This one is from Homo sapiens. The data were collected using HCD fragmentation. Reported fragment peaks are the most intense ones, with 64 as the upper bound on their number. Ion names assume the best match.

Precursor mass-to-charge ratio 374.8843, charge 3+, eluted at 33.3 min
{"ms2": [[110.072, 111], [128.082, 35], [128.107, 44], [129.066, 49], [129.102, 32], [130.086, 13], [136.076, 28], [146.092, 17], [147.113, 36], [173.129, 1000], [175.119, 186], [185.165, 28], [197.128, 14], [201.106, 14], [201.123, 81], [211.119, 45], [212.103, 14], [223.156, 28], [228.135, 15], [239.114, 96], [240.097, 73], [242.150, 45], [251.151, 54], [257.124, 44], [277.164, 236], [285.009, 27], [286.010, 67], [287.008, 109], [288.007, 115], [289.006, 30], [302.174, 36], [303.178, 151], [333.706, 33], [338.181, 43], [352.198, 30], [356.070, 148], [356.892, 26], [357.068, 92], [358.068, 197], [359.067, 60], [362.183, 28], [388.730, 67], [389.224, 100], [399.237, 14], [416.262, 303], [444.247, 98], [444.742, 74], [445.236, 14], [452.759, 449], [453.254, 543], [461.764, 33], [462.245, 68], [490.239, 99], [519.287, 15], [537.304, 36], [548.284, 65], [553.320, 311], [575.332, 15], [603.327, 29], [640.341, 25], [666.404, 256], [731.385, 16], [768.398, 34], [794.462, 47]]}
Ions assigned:
175.119,y1
303.178,y2
416.262,y3
553.320,y4
277.164,y4^2+
666.404,y5
333.706,y5^2+
794.462,y6
461.764,y7^2+
201.123,b2
399.237,y3-17
389.224,y6-17^2+
453.254,y7-17^2+
173.129,a2
223.156,int(LH-28)
242.150,int(LQ)
251.151,int(LH)
257.124,int(QQ)
110.072,imm(H)
Candidates:
- SLQQLHLQR (0.99)
Mods: none
Molecular formula: C48H83N17O14
Calculated monoisotopic mass: 1121.6305 Da
Precursor mass error: +0.5 ppm
Backbone bonds with an ion: 7 of 8
Protein: Leucine-rich repeat-containing protein 27 (LRRC27, Q9C0I9)
Location: 68-76
Residues the ladder does not order: S1-L2